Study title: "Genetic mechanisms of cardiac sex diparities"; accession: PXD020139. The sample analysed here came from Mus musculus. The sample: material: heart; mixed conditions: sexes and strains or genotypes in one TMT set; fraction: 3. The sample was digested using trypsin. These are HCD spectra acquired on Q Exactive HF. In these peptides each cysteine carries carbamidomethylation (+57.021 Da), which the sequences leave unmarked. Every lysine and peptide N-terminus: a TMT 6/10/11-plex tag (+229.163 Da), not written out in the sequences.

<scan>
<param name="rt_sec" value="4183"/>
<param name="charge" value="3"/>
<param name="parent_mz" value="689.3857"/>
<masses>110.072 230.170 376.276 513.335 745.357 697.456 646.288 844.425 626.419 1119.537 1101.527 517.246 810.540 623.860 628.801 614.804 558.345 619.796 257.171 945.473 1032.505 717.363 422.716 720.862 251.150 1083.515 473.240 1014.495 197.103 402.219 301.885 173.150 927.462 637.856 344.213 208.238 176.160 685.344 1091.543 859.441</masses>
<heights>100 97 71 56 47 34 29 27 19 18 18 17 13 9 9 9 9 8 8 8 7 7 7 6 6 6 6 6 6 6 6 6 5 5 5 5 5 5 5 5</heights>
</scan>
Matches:
1) GDDEVVTSSHLAIHK	90%
Molecular formula: C84[13C]8H150N22[15N]2O29
Theoretical neutral mass: 2065.1210 Da
Error: +6.9 ppm
Matched intensity: 88%
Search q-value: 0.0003
From protein: Titin (Ttn, A2ASS6)
Location: 20724-20738
Species: Mus musculus
Measured neutral mass: 2065.135 Da
Fragment annotation: 376.276 y1 | 513.335 y2 | 257.171 y2^2+ | 626.419 y3 | 697.456 y4 | 810.540 y5 | 402.219 b2 | 517.246 b3 | 646.288 b4 | 745.357 b5 | 844.425 b6 | 945.473 b7 | 1032.505 b8 | 1119.537 b9 | 628.801 b10^2+ | 685.344 b11^2+ | 720.862 b12^2+ | 927.462 b7-18 | 1014.495 b8-18 | 1101.527 b9-18 | 619.796 b10-18^2+ | 717.363 a5 | 1091.543 a9 | 251.150 internal HL | 110.072 immonium H | 230.170 intact tag